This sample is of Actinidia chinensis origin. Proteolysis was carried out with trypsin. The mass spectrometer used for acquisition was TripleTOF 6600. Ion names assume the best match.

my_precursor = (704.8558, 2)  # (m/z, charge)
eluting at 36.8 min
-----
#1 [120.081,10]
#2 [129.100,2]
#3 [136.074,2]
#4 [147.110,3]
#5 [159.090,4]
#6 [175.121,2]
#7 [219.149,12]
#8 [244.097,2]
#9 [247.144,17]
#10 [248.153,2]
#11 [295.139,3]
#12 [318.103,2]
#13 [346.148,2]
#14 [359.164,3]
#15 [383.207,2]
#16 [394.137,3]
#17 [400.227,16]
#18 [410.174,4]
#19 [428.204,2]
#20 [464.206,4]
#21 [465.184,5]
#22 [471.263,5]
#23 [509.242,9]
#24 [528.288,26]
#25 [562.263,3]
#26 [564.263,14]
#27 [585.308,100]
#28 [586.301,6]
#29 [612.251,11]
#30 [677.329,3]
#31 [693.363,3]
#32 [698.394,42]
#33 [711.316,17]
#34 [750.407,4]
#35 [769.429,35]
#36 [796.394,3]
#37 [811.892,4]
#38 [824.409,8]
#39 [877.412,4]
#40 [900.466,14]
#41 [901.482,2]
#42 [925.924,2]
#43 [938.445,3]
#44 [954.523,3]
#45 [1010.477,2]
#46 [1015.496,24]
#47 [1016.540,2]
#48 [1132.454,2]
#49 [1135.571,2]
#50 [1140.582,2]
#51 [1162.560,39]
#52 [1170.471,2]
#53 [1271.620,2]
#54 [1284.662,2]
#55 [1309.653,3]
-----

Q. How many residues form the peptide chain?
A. Number of residues: 14.

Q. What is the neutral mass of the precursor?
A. Mass (neutral) 1407.697 Da, computed as (m/z − 1.00728) × 2.

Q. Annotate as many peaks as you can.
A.
y_7: 585.308
y_8: 698.394
y_12: 1162.560
y_9: 769.429
y_6: 528.288
y_11: 1015.496
b_2: 247.144
b_6: 711.316
y_4: 400.227
y_10: 900.466
a_2: 219.149
Imm-F: 120.081
b_4: 509.242
b_7: 824.409
y_5: 471.263
b_9: 938.445
y_13: 1309.653
y_4-NH3: 383.207
y_1: 175.121

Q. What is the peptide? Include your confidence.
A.
* VFFDMAIGGAPAGR (0.99)

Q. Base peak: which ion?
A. It is y_7 at m/z 585.308: the last 7 residues (GGAPAGR), charge 1+.

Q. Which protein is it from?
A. Peptidyl-prolyl cis-trans isomerase (CEY00_Acc10775, A0A2R6R6T1), residues 6 to 19.